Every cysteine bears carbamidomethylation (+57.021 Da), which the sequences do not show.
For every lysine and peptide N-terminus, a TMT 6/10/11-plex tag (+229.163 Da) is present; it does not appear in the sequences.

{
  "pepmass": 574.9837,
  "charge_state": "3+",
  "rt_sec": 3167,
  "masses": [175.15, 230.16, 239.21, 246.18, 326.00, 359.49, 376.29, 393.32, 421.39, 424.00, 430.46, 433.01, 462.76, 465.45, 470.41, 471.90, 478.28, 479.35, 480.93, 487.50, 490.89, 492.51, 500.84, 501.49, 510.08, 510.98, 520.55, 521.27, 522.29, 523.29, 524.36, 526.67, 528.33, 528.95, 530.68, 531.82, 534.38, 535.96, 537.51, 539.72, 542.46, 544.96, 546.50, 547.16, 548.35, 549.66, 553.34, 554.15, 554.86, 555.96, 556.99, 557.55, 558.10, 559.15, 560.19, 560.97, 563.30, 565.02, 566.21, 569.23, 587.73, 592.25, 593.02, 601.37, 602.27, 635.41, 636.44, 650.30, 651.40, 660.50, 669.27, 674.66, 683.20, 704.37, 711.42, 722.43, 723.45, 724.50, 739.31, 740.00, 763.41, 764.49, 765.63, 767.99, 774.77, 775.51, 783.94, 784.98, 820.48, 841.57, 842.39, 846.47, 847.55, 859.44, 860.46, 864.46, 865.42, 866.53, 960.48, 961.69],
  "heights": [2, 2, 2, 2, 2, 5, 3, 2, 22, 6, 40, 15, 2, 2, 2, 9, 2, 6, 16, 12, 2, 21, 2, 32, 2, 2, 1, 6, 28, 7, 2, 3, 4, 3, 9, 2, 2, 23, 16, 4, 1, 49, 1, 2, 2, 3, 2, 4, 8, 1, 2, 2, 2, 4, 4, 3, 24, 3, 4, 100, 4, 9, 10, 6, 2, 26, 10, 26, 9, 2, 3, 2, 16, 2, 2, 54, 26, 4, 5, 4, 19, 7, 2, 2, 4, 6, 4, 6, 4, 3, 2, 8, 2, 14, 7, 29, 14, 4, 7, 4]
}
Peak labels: y7-H2O 2+ at 421.39 | y7 2+ at 430.46 | y8-H2O 2+ at 471.90 | y8 2+ at 480.93 | b6 2+ at 501.49 | b2 at 521.27 | y4 at 522.29 | y4 iso1 at 523.29 | b7-H2O 2+ at 535.96 | y9 2+ at 537.51 | b7 2+ at 544.96 | prec-H2O 3+ at 569.23 | b8 2+ at 601.37 | y5 at 635.41 | y5 iso1 at 636.44 | b3 at 650.30 | b3 iso1 at 651.40 | b9 2+ at 683.20 | y6 at 722.43 | y6 iso1 at 723.45 | b4 at 763.41 | b4 iso1 at 764.49 | b5-H2O at 846.47 | b5-H2O iso1 at 847.55 | y7 at 859.44 | y7 iso1 at 860.46 | b5 at 864.46 | b5 iso1 at 865.42 | y8 at 960.48
Sequence: YQEITHSIYLAR - high, 99%
PTMs: only the fixed ones
Molecular formula: C76[13C]4H124N19[15N]O22
Precursor error: -0.6 ppm
Intensity explained: 69%
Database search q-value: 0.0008
Taxon: Mus musculus
Neutral mass: 1721.929 Da
Order taken from the database: Y1-Q2, L10-R12

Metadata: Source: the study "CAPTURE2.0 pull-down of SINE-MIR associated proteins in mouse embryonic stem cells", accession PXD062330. This sample is of Mus musculus origin. Recorded for this sample: strain: embryonic stem cells; material: cells; extract: CAPTURE2.0 biotin pull-down (biotinylated dCas9 with MIR-targeting sgRNAs). Digestion: trypsin. The measurements used Orbitrap Eclipse as the mass spectrometer and CID for fragmentation. Low-resolution MS/MS; allow 0.5 m/z on fragment masses.